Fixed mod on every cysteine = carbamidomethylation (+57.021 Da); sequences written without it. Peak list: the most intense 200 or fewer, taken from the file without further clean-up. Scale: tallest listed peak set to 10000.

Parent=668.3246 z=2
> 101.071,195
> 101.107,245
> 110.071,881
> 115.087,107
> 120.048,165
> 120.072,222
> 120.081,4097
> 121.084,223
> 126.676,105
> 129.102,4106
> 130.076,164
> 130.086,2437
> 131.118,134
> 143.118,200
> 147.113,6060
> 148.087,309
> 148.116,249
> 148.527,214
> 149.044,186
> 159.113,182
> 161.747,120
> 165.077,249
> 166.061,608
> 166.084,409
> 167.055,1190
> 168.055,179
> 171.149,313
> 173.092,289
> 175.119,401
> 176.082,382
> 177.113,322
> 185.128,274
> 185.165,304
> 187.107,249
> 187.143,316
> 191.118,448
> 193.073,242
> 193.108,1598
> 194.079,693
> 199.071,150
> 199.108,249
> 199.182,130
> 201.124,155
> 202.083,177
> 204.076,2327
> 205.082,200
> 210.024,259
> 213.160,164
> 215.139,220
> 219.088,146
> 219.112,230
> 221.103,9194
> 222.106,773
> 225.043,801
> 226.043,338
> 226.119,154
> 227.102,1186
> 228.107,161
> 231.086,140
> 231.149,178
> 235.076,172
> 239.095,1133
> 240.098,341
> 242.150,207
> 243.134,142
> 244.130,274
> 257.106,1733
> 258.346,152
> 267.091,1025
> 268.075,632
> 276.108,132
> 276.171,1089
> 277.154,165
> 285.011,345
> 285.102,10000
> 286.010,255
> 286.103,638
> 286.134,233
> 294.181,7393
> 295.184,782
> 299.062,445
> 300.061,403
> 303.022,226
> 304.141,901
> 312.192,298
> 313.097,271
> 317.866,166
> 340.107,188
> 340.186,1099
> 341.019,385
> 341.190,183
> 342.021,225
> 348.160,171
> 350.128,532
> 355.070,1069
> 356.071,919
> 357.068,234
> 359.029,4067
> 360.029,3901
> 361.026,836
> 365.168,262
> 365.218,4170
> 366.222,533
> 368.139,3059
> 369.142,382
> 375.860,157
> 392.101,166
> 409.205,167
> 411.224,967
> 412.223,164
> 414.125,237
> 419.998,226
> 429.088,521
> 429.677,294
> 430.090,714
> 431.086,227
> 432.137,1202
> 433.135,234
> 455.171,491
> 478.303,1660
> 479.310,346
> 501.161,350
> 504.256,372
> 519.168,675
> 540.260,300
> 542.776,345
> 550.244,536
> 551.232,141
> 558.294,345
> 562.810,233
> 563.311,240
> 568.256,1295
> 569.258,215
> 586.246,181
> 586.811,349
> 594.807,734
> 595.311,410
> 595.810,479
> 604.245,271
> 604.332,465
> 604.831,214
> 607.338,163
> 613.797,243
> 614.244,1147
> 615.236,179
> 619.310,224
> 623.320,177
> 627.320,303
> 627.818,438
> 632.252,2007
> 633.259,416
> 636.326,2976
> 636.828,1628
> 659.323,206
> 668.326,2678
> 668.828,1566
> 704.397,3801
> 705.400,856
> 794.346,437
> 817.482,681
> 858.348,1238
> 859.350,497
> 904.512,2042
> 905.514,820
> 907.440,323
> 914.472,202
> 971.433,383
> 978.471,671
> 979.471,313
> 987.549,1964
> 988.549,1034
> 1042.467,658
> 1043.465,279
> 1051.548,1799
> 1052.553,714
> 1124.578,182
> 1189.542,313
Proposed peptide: M[Oxidation]HM[Oxidation]SLPEIAFK
Estimated confidence: confident
Theoretical neutral mass: 1334.6363 Da; Explained intensity: 72%; Bonds covered: 9 of 10; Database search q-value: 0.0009; Organism: Xenopus laevis
Fragment matches: imm. K at 101.107 | imm. H at 110.071 | a1 at 120.048 | imm. F at 120.081 | imm. F isotope at 121.084 | y1-H2O at 129.102 | y1-NH3 at 130.086 | y1 at 147.113 | y1 isotope at 148.116 | IA internal at 185.128 | AF-CO internal at 191.118 | PE-CO internal at 199.108 | SL internal at 201.124 | EI-CO internal at 215.139 | AF internal at 219.112 | b2-CH4SO at 221.103 | b2-CH4SO isotope at 222.106 | PE internal at 227.102 | PE internal isotope at 228.107 | M[Oxidation]S internal at 235.076 | EI internal at 243.134 | a2 at 257.106 | b2-H2O at 267.091 | y2-H2O at 276.171 | y2-NH3 at 277.154 | b2 at 285.102 | b2 isotope at 286.103 | y2 at 294.181 | y2 isotope at 295.184 | LPE internal at 340.186 | LPE internal isotope at 341.190 | M[Oxidation]SL internal at 348.160 | y3 at 365.218 | y3 isotope at 366.222 | b3-CH4SO at 368.139 | b3-CH4SO isotope at 369.142 | PEIA internal at 411.224 | PEIA internal isotope at 412.223 | b3-H2O at 414.125 | b7 2+ at 429.677 | b3 at 432.137 | b4-CH4SO at 455.171 | y4 at 478.303 | y4 isotope at 479.310 | b4-H2O at 501.161 | b4 at 519.168 | PEIAF internal at 558.294 | y10-CH4SO 2+ at 562.810 | y10-CH4SO 2+ isotope at 563.311 | b5-CH4SO at 568.256 | b5-CH4SO isotope at 569.258 | y10 2+ at 594.807 | y10 2+ isotope at 595.311 | y10 2+ 2nd isotope at 595.810 | b5-H2O at 614.244 | b5 at 632.252 | b5 isotope at 633.259 | prec-CH4SO 2+ at 636.326 | prec-CH4SO 2+ isotope at 636.828 | prec-H2O 2+ at 659.323 | prec 2+ at 668.326 | prec 2+ isotope at 668.828 | y6 at 704.397 | y6 isotope at 705.400 | b7-CH4SO at 794.346 | y7 at 817.482 | b7 at 858.348 | b7 isotope at 859.350 | y8 at 904.512 | y8 isotope at 905.514 | b8-CH4SO at 907.440 | b8 at 971.433 | b9-CH4SO at 978.471 | b9-CH4SO isotope at 979.471 | y9-CH4SO at 987.549 | y9-CH4SO isotope at 988.549 | b9 at 1042.467 | b9 isotope at 1043.465 | y9 at 1051.548 | y9 isotope at 1052.553 | b10 at 1189.542

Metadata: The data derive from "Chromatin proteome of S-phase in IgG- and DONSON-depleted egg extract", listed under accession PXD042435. Species of origin: Xenopus laevis. Replicating chromatin from Xenopus laevis egg extract was isolated in mid S-phase to test the role of DONSON in DNA replication. Extract was immunodepleted with control IgG or DONSON antibodies, and the chromatin proteome was analysed by mass spectrometry after gel fractionation. Digestion: trypsin. The instrument used was Orbitrap Fusion Lumos.